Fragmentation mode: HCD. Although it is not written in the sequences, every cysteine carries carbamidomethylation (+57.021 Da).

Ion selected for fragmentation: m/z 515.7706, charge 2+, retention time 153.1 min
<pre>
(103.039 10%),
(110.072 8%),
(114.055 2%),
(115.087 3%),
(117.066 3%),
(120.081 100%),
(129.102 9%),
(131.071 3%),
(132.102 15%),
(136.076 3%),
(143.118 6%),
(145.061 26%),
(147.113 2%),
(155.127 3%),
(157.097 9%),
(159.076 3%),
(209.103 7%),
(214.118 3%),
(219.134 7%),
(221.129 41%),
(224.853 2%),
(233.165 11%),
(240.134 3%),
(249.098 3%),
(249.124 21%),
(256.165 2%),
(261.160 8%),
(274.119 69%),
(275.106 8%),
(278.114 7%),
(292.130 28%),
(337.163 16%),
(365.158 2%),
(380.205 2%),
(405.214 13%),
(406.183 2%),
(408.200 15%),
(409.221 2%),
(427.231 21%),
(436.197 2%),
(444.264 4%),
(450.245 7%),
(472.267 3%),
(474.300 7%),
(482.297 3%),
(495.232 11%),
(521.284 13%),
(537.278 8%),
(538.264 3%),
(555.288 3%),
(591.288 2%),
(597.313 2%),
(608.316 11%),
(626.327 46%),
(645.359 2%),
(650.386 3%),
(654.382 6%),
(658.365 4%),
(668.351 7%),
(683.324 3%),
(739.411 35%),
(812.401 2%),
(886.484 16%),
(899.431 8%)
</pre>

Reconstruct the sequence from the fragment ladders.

The 2+ precursor ion, m/z 515.7706, has neutral mass 1029.527 Da.

For the y series, read from the C-terminus and start from water plus a proton (19.018):
y1 132.102: +113.084 = L/I
y2 219.134: +87.032 = S
y4 427.231: +208.097 = possibly A + H
y5 555.288: +128.057 = Q
y6 626.327: +71.039 = A
y7 739.411: +113.084 = L/I
y8 886.484: +147.073 = F
From the last y ion up to MH+: 144.05 = possibly G + S

Take a proton (1.007) as the start and read the b series from the N-terminus:
b(n) 145.061: +144.054 = possibly G + S
b(n) 292.130: +147.069 = F
b(n) 405.214: +113.084 = L/I
b(n) 812.401: +407.187 = residues not identified by this step
b(n) 899.431: +87.030 = S
Subtracting water and the last b ion from MH+: 113.09 = L/I

So far the sequence reads [gap 144.054]FLAQ[gap 208.097]SL, with masses in place of the unread parts. Each L may be isoleucine.

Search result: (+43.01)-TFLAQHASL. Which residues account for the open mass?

(+43.01)-T accounts for the 144.054 gap (calc. 144.053).
HA accounts for the 208.097 gap (calc. 208.096).
Its calculated mass is 1029.524 Da, and the precursor gives 1029.527.

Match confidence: almost certain
Assigned peaks: y1 at 132.102 | y2 at 219.134 | y4 at 427.231 | y4^2 at 214.118 | y5 at 555.288 | y6 at 626.327 | y7 at 739.411 | y8 at 886.484 | b1 at 145.061 | b2 at 292.130 | b3 at 405.214 | b7 at 812.401 | b8 at 899.431 | y4-H2O at 409.221 | y5-H2O at 537.278 | y5-NH3 at 538.264 | y6-H2O at 608.316 | b2-H2O at 274.119 | a1 at 117.066 | internal-AS at 159.076 | internal-HA at 209.103 | internal-FL-CO at 233.165 | internal-FL at 261.160 | internal-AQH at 337.163 | internal-AQHA at 408.200 | internal-LAQH at 450.245 | imm(H) at 110.072 | imm(F) at 120.081